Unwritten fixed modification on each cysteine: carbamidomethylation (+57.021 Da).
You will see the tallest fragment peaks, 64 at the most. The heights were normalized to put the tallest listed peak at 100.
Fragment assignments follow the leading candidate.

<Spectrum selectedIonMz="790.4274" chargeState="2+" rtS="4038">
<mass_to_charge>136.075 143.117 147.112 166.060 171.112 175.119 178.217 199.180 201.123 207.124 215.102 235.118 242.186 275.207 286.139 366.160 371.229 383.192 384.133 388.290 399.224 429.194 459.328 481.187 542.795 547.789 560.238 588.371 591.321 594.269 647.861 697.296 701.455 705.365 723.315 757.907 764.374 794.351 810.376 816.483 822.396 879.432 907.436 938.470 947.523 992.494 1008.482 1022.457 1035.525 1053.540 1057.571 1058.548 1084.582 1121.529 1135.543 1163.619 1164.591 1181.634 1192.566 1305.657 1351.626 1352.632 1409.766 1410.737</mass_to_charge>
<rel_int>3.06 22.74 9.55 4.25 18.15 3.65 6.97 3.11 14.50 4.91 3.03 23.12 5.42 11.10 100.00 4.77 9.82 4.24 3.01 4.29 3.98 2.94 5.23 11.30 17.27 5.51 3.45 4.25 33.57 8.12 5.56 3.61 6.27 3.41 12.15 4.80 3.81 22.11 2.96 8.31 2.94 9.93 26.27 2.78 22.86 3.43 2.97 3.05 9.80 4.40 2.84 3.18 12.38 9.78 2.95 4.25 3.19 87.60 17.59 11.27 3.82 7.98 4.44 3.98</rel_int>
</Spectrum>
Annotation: 147.112 -> y1, 275.207 -> y2, 388.290 -> y3, 459.328 -> y4, 588.371 -> y5, 701.455 -> y6, 816.483 -> y7, 947.523 -> y8, 1084.582 -> y9, 542.795 -> y9^2, 1181.634 -> y10, 591.321 -> y10^2, 647.861 -> y11^2, 171.112 -> b2, 286.139 -> b3, 399.224 -> b4, 764.374 -> b7, 992.494 -> b9, 1121.529 -> b10, 1192.566 -> b11, 1305.657 -> b12, 1163.619 -> y10-18, 143.117 -> a2, 371.229 -> a4, 207.124 -> internal PH-28, 215.102 -> internal VD, 235.118 -> internal PH, 242.186 -> internal LK, 366.160 -> internal PHM, 384.133 -> internal HMD, 481.187 -> internal PHMD, 594.269 -> internal PHMDI, 723.315 -> internal PHMDIE
Shortlist:
- AVDIPHMDIEALKK - very high, 99%
Mods: none | Explained intensity: 74% | Backbone bonds with an ion: 12 of 13 | Taxon: Homo sapiens | Precursor neutral mass: 1578.840 Da

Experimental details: The material is from Homo sapiens. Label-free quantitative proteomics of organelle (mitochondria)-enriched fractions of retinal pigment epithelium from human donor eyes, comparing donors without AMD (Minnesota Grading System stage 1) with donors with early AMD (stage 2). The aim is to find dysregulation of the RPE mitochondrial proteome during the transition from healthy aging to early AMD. Recorded for this sample: material: retinal pigment epithelium, organelle-enriched fraction; clinical group: early AMD (Minnesota Grading System stage 2). Digestion: trypsin. For these measurements the instrument was Orbitrap Fusion Lumos.